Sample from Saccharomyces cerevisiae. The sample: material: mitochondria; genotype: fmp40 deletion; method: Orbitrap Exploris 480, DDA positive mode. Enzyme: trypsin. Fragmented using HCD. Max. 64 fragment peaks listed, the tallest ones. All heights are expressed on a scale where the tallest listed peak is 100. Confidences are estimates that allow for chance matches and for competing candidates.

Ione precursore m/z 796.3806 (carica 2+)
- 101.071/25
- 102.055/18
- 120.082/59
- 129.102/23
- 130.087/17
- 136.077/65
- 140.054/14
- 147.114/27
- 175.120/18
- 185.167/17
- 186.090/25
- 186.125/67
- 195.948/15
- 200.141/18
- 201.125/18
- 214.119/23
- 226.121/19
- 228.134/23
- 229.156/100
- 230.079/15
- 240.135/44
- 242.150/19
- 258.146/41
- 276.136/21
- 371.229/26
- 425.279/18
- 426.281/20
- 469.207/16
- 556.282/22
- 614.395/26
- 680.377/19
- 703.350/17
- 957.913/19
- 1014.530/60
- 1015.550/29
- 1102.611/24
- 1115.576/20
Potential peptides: {"ANGSM(ox)TPTLFFFDK": "90%"}
PTMs: oxidation on M5
Formula: C73H106N16O22S
Calculated monoisotopic mass: 1590.7388 Da
Matched intensity: 26%
Backbone bonds with an ion: 6 of 13
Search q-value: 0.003
Protein match: Probable transcriptional regulatory protein HAH1 (YGR021W, P53212)
Location: 151-164
Precursor neutral mass: 1590.747 Da
Order taken from the database: A1-N2, G3-M5, P7-L9, F11-D13
Ions assigned: y1 = 147.114, y4 = 556.282, y5 = 703.350, y8 = 1014.530, y9 = 1115.576, b2 = 186.090, y1-H2O = 129.102, y1-NH3 = 130.087, F immonium = 120.082